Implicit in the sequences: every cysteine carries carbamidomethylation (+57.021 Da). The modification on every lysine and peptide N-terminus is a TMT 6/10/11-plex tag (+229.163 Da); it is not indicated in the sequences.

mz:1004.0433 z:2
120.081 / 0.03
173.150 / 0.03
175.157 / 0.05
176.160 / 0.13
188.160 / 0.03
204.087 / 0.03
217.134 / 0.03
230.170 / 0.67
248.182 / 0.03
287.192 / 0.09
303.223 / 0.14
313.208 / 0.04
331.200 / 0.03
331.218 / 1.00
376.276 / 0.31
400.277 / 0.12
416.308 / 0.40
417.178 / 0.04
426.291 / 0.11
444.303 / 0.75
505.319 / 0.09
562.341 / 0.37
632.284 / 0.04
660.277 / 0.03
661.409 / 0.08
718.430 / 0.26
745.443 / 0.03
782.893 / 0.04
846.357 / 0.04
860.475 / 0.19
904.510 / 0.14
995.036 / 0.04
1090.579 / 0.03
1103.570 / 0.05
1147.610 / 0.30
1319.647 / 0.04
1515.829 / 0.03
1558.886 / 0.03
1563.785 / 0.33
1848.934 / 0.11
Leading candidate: TIPFGDGWWGVGEK
Reliability: 99%
Elemental formula: C90[13C]8H141N19[15N]2O24 | Precursor error: +2.6 ppm | Matched intensity: 86% | Backbone bonds with an ion: 12 of 13 | Source protein: Epoxide hydrolase (LOC100711636, I3JUQ8) | Position in protein: 46-59 | Protein's organism: Oreochromis niloticus | Measured neutral mass: 2006.072 Da | Residues the ladder does not order: P3-F4
Fragment assignments:
120.081,Imm-F
230.170,whole tag
303.223,a1
331.218,b1
376.276,y1
416.308,a2
417.178,int. PFGD
426.291,b2-18
444.303,b2
505.319,y2
562.341,y3
660.277,int. PFGDGW
661.409,y4
718.430,y5
745.443,b5
860.475,b6
904.510,y6
995.036,p-18^2+
1090.579,y7
1103.570,b8
1147.610,y8
1319.647,y10
1563.785,y12

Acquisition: The sample was taken from Oreochromis niloticus niloticus. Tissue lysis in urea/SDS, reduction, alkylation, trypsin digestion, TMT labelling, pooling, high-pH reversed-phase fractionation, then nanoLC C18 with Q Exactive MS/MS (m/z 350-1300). Digestion was done with trypsin. Instrument = Q Exactive; fragmentation = HCD.